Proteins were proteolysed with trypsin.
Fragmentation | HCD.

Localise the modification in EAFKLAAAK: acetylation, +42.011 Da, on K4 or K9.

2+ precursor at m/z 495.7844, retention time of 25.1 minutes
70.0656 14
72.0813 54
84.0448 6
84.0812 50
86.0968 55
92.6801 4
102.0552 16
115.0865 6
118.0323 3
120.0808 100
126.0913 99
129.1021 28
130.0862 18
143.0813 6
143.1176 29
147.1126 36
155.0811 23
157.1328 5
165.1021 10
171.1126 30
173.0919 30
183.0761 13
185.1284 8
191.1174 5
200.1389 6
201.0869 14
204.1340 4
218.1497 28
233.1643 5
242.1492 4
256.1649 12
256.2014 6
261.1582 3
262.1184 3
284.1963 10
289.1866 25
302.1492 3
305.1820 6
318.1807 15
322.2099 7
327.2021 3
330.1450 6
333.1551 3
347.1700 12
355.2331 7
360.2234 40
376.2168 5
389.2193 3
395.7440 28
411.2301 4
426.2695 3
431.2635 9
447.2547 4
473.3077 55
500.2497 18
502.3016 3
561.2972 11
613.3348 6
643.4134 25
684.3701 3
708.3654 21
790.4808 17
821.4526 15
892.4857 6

Ion(s) y(1) at 147.1126, y(4) at 360.2234 and y(5) at 473.3077: match for K4, no match for K9. K4 is the modified position, so the peptide reads EAFK[Acetyl]LAAAK.

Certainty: very likely, 90%
Ions assigned: 147.1126 = y(1); 218.1497 = y(2); 289.1866 = y(3); 360.2234 = y(4); 473.3077 = y(5); 643.4134 = y(6); 322.2099 = y(6)^2; 790.4808 = y(7); 395.7440 = y(7)^2; 431.2635 = y(8)^2; 201.0869 = b(2); 129.1021 = y(1)-H2O; 130.0862 = y(1)-NH3; 200.1389 = y(2)-H2O; 183.0761 = b(2)-H2O; 330.1450 = b(3)-H2O; 500.2497 = b(4)-H2O; 613.3348 = b(5)-H2O; 684.3701 = b(6)-H2O; 102.0552 = a(1); 173.0919 = a(2); 115.0865 = internal-AA-CO; 143.0813 = internal-AA; 157.1328 = internal-LA-CO; 185.1284 = internal-LA; 256.1649 = internal-LAA; 256.2014 = internal-K[Acetyl]L-CO; 284.1963 = internal-K[Acetyl]L; 318.1807 = internal-FK[Acetyl]; 327.2021 = internal-LAAA; 355.2331 = internal-K[Acetyl]LA; 389.2193 = internal-AFK[Acetyl]; 426.2695 = internal-K[Acetyl]LAA; 502.3016 = internal-AFK[Acetyl]L; 84.0448 = imm E-H2O; 84.0812 = imm K-NH3; 86.0968 = imm L/I; 120.0808 = imm F; 126.0913 = imm K(ac)-NH3; 143.1176 = imm K(ac)